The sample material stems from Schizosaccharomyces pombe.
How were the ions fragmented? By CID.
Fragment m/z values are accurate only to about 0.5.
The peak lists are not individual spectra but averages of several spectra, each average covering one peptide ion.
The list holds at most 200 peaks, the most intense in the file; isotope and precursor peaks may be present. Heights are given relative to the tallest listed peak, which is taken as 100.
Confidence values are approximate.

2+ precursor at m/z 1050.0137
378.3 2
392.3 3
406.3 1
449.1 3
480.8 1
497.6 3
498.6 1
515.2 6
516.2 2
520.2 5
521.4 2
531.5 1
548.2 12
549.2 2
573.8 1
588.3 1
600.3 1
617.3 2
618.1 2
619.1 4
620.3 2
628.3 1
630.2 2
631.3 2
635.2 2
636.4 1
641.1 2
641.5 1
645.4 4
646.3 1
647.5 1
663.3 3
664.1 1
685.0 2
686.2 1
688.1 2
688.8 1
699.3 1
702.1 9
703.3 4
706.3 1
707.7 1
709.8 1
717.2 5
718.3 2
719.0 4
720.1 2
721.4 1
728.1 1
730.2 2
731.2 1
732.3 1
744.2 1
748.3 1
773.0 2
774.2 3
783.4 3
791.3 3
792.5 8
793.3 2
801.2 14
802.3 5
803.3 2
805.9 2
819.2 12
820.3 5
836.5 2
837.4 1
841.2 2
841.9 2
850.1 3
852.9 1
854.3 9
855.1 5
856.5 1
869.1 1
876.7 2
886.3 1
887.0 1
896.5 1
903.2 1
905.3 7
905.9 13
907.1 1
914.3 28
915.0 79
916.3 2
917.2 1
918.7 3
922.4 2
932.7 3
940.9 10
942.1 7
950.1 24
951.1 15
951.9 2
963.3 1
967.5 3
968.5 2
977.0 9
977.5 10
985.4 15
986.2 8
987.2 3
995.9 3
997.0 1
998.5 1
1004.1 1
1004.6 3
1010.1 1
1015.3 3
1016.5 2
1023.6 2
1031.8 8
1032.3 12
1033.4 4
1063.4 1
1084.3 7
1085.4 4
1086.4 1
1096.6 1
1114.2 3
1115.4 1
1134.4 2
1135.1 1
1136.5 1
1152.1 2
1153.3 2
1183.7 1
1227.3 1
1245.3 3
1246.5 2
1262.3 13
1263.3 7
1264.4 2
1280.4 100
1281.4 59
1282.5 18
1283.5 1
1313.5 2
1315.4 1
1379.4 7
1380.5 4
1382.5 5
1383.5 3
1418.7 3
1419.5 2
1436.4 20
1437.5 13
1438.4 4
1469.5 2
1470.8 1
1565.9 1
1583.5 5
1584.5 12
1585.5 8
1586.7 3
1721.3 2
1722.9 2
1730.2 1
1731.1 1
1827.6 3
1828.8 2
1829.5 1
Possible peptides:
  SIAPFFGVPVVMHSDHC[+57.0215]AK (confidence 0.99)
PTMs: carbamidomethylation on C17
Formula: C95H143N25O25S2
Source protein: Fructose-bisphosphate aldolase (fba1, P36580)
Residues whose order the peaks leave open: S1-I2, P4-F5, S14-D15, H16-A18
Explained peaks: 515.2 y4 | 717.2 y6 | 854.3 y7 | 985.4 y8 | 1084.3 y9 | 1280.4 y11 | 1379.4 y12 | 1436.4 y13 | 1583.5 y14 | 792.5 y14^2 | 1827.6 y16 | 914.3 y16^2 | 950.1 y17^2 | 663.3 b6 | 819.2 b8 | 916.3 b9 | 1015.3 b10 | 1245.3 b12 | 1382.5 b13 | 1584.5 b15 | 977.0 b18^2 | 1262.3 y11-H2O | 940.9 y17-H2O^2 | 702.1 b7-H2O | 801.2 b8-H2O | 791.3 a8 | 718.3 y6 13C | 802.3 b8-H2O 13C | 820.3 b8 13C | 917.2 b9 13C | 1085.4 y9 13C | 1246.5 b12 13C | 1281.4 y11 13C | 1380.5 y12 13C | 1383.5 b13 13C | 1437.5 y13 13C | 1585.5 b15 13C